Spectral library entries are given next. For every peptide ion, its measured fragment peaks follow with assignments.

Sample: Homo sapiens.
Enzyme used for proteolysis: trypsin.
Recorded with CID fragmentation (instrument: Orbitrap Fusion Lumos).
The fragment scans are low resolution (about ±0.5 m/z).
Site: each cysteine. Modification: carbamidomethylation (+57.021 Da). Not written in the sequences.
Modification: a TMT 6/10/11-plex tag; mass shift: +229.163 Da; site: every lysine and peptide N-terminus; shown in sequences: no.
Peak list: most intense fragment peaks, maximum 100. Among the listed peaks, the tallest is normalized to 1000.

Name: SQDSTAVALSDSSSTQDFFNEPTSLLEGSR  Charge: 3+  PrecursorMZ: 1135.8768
959.62	1000 y9+
1224.67	747
1102.74	745 b19++ or b9+
918.53	548 b7+
1202.67	357 y11+
960.65	349 y9+ isotope
1103.69	302
1224.05	296 b21++
1088.67	289 y10+
1349.74	278 y12+
989.61	259 b8+
1480.02	255 b26++
1350.69	219 y12+ isotope
1616.82	215
561.34	193 y5+
1203.68	190 y11+ isotope
919.53	188 b7+ isotope
1414.66	177
1189.69	144 b10+
990.63	134 b8+ isotope
1029.25	128 b18++
1304.69	122 b11+
1611.87	120 y14+
1215.38	117 b21-H2O++
761.52	117 y7+
1612.84	114 y14+ isotope
1089.67	113 y10+ isotope
819.46	111 b6+
1478.84	105 b13+
1216.26	104
448.29	100 y4+
1391.78	100 b12+
941.61	88 y9-H2O+
674.46	87 y6+
1535.95	87
1530.74	86
1529.77	85
1496.91	85 y13+
1544.81	85
1345.60	80
1190.68	77 b10+ isotope
1794.94	73 b16+
1423.79	70
1020.47	69
1323.76	66
1405.54	65
1565.81	65 b14+
1118.45	65
1286.70	63 b11-H2O+
1305.71	62 b11+ isotope
1206.61	62
1084.88	62
1497.87	60 y13+ isotope
731.16	58
955.47	57
1471.04	56
1607.77	51
1093.78	51
1185.66	51 y11-NH3+
595.62	51
1666.89	51 b15+
1480.73	50
1173.31	50
748.53	47 b5+
1330.92	45
1739.88	45 y15+
1367.01	44
1910.02	44
956.26	43
921.64	41
1332.76	40 y12-NH3+
1011.22	39
1109.27	39 y20++
1540.07	39
1566.85	38 b14+ isotope
808.32	38
1396.84	38
820.41	38 b6+ isotope
1068.58	37
1225.89	37
1392.79	36 b12+ isotope
1349.04	36
965.09	36
1346.61	36
1400.67	36
964.35	35
1613.75	35
877.56	35
1287.66	34
543.27	33
562.36	33 y5+ isotope
1462.61	32
749.60	32
1460.76	31 b13-H2O+
1458.77	31
495.54	31
921.03	30 y16++
937.81	30
870.76	30
1526.64	30
Chance of being right: 0.99

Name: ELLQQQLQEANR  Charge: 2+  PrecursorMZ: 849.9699
841.43	1000
1114.65	651 y9+
1340.80	552 y11+
1227.73	522 y10+
585.49	508 b3+
472.29	479 b2+
969.73	462 b6+
713.55	453 b4+
986.64	380 y8+
359.20	358 b1+
1339.80	324 b9+
1082.74	320 b7+
1210.80	298 b8+
1540.95	281
1541.93	260
730.45	236 y6+
1544.92	212
617.36	196 y5+
1543.96	175
858.56	164 y7+
1524.85	161 b11+
360.24	158 y3+
874.62	152
1097.63	150 y9-NH3+
1469.88	146
1542.95	134
828.85	131
832.32	128
1410.92	120 b10+
444.35	119 a2+
833.02	119
331.25	111 a1+
489.27	104 y4+
772.11	101
817.92	89
736.64	85
685.52	83 a4+
557.44	83 a3+
670.49	80
813.91	80
764.05	74
801.02	74
1228.54	71 y10+ isotope
827.70	69
829.76	67
825.69	60
1115.49	57 y9+ isotope
663.12	57
1193.88	54
824.74	51
834.21	51
875.53	51
627.26	51
1341.75	49 y11+ isotope
602.53	48
837.62	47
1096.60	47 y9-H2O+
1523.86	45
772.84	44
1323.85	42 y11-NH3+
1525.73	40 b11+ isotope
539.45	40
941.74	39
583.39	39
600.35	38 y5-NH3+
968.59	38 y8-H2O+
840.36	37
471.27	36 y4-H2O+
796.50	34
836.80	34
728.54	34
1322.75	33
904.68	33
883.97	33
1526.83	32
599.36	32 y5-H2O+
819.14	31
541.75	31
830.47	30
582.48	29
1211.66	29 b8+ isotope
804.41	29
816.46	28
814.59	28
834.94	27
842.27	27
1065.82	26
1054.92	26
1295.75	26
810.43	26
729.65	25
1092.60	25
987.52	25 y8+ isotope
343.19	24 y3-NH3+
1025.00	24
794.53	24
695.61	24 b4-H2O+
925.35	23
438.23	23
624.62	23
Chance of being right: 0.99